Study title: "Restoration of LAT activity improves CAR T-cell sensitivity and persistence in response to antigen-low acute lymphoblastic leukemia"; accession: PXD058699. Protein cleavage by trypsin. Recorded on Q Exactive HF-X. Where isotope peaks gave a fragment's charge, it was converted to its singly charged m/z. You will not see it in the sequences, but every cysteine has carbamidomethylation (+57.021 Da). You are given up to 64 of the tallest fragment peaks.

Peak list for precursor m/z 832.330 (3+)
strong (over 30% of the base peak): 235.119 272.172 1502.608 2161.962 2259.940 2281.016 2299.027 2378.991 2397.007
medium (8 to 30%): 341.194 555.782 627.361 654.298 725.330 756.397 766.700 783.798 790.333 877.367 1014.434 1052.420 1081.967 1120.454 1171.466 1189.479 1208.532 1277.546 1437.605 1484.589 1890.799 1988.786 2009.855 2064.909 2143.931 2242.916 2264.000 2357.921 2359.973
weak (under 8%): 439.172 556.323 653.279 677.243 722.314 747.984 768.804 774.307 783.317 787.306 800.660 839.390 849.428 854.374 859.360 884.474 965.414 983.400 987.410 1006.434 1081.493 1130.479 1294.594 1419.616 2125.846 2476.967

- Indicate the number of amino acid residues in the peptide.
  Length: 21 residues.

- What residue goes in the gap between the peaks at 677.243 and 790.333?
  A difference of 113.090 is observed; it matches leucine or isoleucine (L/I), residue mass 113.084.

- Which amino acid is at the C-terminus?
  Arginine [R].

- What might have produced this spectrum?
  * HPPDDDLSQDS[+79.9663]PEQEASKS[+79.9663]PR | 99%

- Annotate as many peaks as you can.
  y2 (272.172) | y3 (439.172) | y5 (654.298) | y6 (725.330) | y7 (854.374) | y10 (1208.532) | y20 (2357.921) | b2 (235.119) | b6 (677.243) | b7 (790.333) | b8 (877.367) | b10 (1120.454) | y3-H3PO4 (341.194) | y5-H3PO4 (556.323) | y6-H3PO4 (627.361) | y7-H3PO4 (756.397) | y8-NH3 (965.414) | y10-H3PO4++ (555.782) | y11-H3PO4 (1277.546) | y20-H3PO4 (2259.940) | y20-H3PO4++ (1130.479) | b8-H2O (859.360) | b9-H2O (987.410) | b11-H3PO4 (1189.479) | b19-H3PO4 (2125.846) | internal PPDDDL (653.279)